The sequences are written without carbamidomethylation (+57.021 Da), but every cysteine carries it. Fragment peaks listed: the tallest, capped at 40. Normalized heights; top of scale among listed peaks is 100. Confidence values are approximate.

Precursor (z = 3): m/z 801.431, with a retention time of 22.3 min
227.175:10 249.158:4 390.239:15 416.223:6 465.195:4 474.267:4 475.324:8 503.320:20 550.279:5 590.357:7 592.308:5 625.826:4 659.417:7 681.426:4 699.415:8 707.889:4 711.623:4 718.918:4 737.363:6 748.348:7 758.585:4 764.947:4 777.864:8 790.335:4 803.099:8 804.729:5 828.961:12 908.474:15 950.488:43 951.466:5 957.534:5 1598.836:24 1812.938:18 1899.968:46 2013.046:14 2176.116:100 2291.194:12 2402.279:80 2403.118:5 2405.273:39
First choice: LIYISDVPGIMKDPSDPSTLIK [85%] or other [15%]
Mods: none
Elemental formula: C109H180N24O34S
Calculated mass: 2401.2814 Da
Explained intensity: 68%
Cleavages seen: 6 of 21
Source protein: Acetylglutamate kinase (argB, B2URE3)
Organism: Akkermansia muciniphila
Precursor neutral mass: 2401.271 Da
Order not shown by the fragments: D6-V7, P8-D13, P14-K22
Marked peaks:
ion	m/z
b2	227.175
b3	390.239
a4	475.324
b4	503.320
b5	590.357
y11-NH3²⁺	592.308
y18²⁺	950.488
y9	957.534
y15	1598.836
y17	1812.938
y18	1899.968
y19	2013.046
y20	2176.116
precursor	2402.279

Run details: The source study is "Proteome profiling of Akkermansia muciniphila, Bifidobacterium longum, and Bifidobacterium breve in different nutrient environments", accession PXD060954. Sample species: Akkermansia muciniphila ATCC BAA-835. Digest: trypsin. The spectra were recorded on timsTOF Pro.